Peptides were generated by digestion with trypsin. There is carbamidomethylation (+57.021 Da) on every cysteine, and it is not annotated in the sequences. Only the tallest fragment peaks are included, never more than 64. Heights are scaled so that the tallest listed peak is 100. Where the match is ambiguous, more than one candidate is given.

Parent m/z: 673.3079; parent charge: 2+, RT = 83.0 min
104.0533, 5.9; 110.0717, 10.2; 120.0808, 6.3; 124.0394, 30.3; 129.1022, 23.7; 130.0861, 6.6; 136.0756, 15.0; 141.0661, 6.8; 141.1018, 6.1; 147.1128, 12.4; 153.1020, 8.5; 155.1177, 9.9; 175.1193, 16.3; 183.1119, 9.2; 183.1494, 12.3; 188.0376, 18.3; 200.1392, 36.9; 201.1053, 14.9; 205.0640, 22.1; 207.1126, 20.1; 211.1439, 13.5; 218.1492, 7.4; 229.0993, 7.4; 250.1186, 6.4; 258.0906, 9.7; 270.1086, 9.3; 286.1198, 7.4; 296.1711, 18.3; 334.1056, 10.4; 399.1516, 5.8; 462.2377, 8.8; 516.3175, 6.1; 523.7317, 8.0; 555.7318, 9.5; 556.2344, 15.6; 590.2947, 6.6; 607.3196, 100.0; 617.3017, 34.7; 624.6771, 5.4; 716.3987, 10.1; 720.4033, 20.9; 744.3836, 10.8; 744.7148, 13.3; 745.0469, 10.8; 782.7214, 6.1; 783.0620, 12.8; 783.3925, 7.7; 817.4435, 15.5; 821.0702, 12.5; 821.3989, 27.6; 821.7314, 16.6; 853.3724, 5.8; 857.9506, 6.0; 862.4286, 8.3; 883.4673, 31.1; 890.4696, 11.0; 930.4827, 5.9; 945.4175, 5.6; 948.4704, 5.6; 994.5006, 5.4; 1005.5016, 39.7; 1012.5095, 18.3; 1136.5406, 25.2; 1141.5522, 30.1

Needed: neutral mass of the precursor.
From (m/z − 1.00728) × 2 we get 1344.601 Da.

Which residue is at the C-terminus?
Arginine, R.

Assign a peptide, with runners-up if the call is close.
1. GM[+15.9949]EEYIPSTFR (99%)

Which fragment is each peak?
104.05 = imm. M; 120.08 = imm. F; 136.08 = imm. Y; 141.07 = b2-CH4SO+; 175.12 = y1+; 205.06 = b2+; 270.11 = b3-CH4SO+; 334.11 = b3+; 399.15 = b4-CH4SO+; 590.29 = y5-NH3+; 607.32 = y5+; 720.40 = y6+; 883.47 = y7+; 994.50 = y8-H2O+; 1012.51 = y8+; 1141.55 = y9+

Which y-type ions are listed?
y1, y5, y6, y7, y8 and y9.

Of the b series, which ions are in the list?
b2 and b3.

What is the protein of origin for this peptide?
N-acetyltransferase 8F1 (Nat8f1, Q9JIZ0), residues 24 to 34.

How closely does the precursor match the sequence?
We calculate m/z 673.3083, so the error is -0.6 ppm.